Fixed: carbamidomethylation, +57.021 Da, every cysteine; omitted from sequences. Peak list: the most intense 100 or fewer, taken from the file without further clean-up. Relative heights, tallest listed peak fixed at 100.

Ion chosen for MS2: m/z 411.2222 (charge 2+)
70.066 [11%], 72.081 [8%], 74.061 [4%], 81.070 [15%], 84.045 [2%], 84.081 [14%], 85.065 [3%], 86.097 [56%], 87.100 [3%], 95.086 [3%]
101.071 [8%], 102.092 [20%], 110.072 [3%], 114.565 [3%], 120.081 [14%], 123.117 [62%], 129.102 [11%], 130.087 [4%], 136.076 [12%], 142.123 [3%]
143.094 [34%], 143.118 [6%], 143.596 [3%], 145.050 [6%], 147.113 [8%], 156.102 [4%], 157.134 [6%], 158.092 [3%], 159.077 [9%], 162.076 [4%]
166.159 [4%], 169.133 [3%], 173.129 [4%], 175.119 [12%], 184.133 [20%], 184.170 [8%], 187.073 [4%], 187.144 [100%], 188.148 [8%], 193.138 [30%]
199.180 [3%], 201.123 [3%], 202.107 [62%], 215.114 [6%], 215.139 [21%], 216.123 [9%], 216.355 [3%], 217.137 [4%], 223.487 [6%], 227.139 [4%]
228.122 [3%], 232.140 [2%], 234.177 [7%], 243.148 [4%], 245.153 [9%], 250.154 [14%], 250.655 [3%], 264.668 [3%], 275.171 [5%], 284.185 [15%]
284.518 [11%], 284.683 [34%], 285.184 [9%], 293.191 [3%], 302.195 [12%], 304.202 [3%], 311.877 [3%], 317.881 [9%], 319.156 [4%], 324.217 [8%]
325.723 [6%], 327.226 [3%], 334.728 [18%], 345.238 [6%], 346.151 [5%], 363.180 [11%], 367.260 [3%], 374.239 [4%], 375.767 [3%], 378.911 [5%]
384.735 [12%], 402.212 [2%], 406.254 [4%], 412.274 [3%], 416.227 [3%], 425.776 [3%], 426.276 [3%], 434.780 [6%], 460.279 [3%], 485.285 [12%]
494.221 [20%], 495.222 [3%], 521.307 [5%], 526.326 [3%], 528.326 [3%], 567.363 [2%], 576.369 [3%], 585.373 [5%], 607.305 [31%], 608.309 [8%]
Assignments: 175.119 -> y1 +R; 232.140 -> y2 +G; 363.180 -> y3 +M; 494.221 -> y4 +M; 607.305 -> y5 +I; 215.139 -> b2 +TI; 158.092 -> y1-17; 215.114 -> y2-17; 346.151 -> y3-17; 74.061 -> a1; 187.144 -> a2; 402.212 -> precursor-18^2; 86.097 -> imm. L/I; 87.100 -> imm. L/I iso1; 188.148 -> a2 iso1; 495.222 -> y4 iso1; 608.309 -> y5 iso1
First choice: TIIMMGR
Probability: 98%
Monoisotopic mass: 820.4299 Da
Bonds covered: 5 of 6
Order taken from the database: T1-I2

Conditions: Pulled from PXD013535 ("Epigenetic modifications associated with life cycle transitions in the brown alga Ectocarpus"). Biological source: Ectocarpus siliculosus. Conditions of this sample: strain: Ec32; material: histones from isolated nuclei; extract: acid-extracted histones, SDS-PAGE gel band, protease digest. Protein cleavage by trypsin. The mass spectrometer used was Q Exactive HF-X, with HCD as the fragmentation method.